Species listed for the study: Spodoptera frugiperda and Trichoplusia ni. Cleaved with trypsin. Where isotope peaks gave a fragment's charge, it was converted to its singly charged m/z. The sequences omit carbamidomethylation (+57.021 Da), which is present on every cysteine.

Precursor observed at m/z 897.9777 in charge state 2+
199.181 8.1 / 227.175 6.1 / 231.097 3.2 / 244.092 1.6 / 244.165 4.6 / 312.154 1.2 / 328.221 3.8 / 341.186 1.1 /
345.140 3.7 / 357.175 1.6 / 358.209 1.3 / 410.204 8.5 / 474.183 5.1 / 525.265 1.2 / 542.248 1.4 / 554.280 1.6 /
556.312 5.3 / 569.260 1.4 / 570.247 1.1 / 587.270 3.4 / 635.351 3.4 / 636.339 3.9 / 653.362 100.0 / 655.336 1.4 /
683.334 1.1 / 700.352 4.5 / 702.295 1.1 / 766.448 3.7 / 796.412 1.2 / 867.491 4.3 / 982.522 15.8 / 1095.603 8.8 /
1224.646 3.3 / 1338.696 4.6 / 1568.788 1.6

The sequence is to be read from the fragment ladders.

For the precursor at m/z 897.9777 in charge state 2+, the neutral mass is 1793.941 Da.

From a start of water plus a proton (19.018), the y ions read from the C-terminal end:
y2 244.165: +225.147 = possibly K + P (order not shown)
y3 358.209: +114.044 = N
y5 556.312: +198.103 = possibly P + T (order not shown)
y6 653.362: +97.050 = P
y7 766.448: +113.086 = L/I
y8 867.491: +101.043 = T
y9 982.522: +115.031 = D
y10 1095.603: +113.081 = L/I
y11 1224.646: +129.043 = E
y12 1338.696: +114.050 = N
y14 1568.788: +230.092 = possibly E + T, or M + V (order not shown)
MH+ - last y ion: 226.16 = a mass that would fit L/I + L/I

b series (read from the N-terminus; start 1.007, a proton):
b2 227.175: +226.168 = a mass that would fit L/I + L/I
b3 328.221: +101.046 = T
b(n) 700.352: +372.131 = a gap, left open

Joining the ladders at b 328.221 and y 1338.696: 129.04 = E

So far the sequence reads [226.168]TENELDTLP[198.103]N[225.147], with masses in place of the unread parts. Leu and Ile weigh the same, so both are written L.

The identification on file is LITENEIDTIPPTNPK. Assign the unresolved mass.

- LI: calculated 226.168, observed 226.168
- PT: calculated 198.100, observed 198.103
- PK: calculated 225.148, observed 225.147
Calculated mass 1793.941 Da; observed 1793.941 Da.

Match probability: 0.99
What each peak is: 653.362 [y6], 982.522 [y9], 1095.603 [y10], 410.204 [int PPTN], 199.181 [a2], 227.175 [b2], 556.312 [y5], 474.183 [int TENE], 1338.696 [y12], 244.165 [y2], 700.352 [b6], 867.491 [y8], 636.339 [y6-NH3], 328.221 [b3], 345.140 [int TEN], 766.448 [y7], 635.351 [y6-H2O], 1224.646 [y11], 231.097 [int TE], 1568.788 [y14], 244.092 [int EN], 554.280 [b5-NH3], 357.175 [int NEI], 358.209 [y3], 796.412 [b7-NH3], 341.186 [y3-NH3], 683.334 [b6-NH3]